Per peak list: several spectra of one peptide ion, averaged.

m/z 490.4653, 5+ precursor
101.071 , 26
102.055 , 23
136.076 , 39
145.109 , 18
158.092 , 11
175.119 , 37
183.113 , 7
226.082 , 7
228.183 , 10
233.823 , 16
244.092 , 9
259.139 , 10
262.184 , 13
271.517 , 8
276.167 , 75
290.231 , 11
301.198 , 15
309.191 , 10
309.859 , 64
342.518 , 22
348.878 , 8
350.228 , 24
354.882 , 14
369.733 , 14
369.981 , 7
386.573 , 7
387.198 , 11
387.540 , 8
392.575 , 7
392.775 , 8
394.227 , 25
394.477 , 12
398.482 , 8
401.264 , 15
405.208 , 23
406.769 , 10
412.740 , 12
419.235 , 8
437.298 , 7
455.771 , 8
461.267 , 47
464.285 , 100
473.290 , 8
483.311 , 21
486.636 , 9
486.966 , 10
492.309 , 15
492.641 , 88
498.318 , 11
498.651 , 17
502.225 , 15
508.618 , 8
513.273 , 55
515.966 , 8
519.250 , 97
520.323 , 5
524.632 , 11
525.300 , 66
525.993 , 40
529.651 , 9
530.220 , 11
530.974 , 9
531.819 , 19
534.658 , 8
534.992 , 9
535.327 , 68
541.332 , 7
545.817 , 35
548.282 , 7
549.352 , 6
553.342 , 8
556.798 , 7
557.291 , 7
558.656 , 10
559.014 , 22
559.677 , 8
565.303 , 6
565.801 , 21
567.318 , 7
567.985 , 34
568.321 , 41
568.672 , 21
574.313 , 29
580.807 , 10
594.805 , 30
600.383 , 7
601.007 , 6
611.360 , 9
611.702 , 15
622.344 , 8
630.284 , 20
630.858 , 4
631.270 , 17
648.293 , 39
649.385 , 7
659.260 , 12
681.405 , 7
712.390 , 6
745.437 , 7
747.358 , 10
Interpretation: (itraq4)-RK(itraq4)GS(ph)LDYLK(itraq4)QVENETR
Probability: 0.99
PTMs: an iTRAQ 4-plex tag on the N-terminus, an iTRAQ 4-plex tag on K2, phosphorylation on S4 and an iTRAQ 4-plex tag on K9; Explained intensity: 52%; Bonds covered: 10 of 15; Protein match: Leucine zipper protein 1 (Luzp1, Q8R4U7); Species: Mus musculus; Residues the ladder does not order: R1-D6
Ion assignments: immonium Q at 101.071, immonium E at 102.055, immonium Y at 136.076, intact tag at 145.109, y1-NH3 at 158.092, y1 at 175.119, internal EN-H2O at 226.082, internal EN at 244.092, y2-NH3 at 259.139, y2 at 276.167, b6+++ at 342.518, b4-H3PO4++ at 350.228, y3-H2O at 387.198, internal K(itraq4)Q at 401.264, y3 at 405.208, b5-H3PO4++ at 406.769, b6-H3PO4++ at 464.285, y4-NH3 at 502.225, b6++ at 513.273, y4 at 519.250, b9+++ at 525.300, b7-H3PO4++ at 545.817, internal YLK(itraq4) at 549.352, y8-H2O++ at 565.303, y8-NH3++ at 565.801, b10+++ at 567.985, b10+++ isotope at 568.321, y8++ at 574.313, b7++ at 594.805, b11+++ at 601.007, y9-NH3++ at 622.344, y5-H2O at 630.284, y9++ at 630.858, y5-NH3 at 631.270, y5 at 648.293, y10++ at 712.390, y6 at 747.358

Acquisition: The sample is from Mus musculus. The technique used to fragment the peptides was HCD.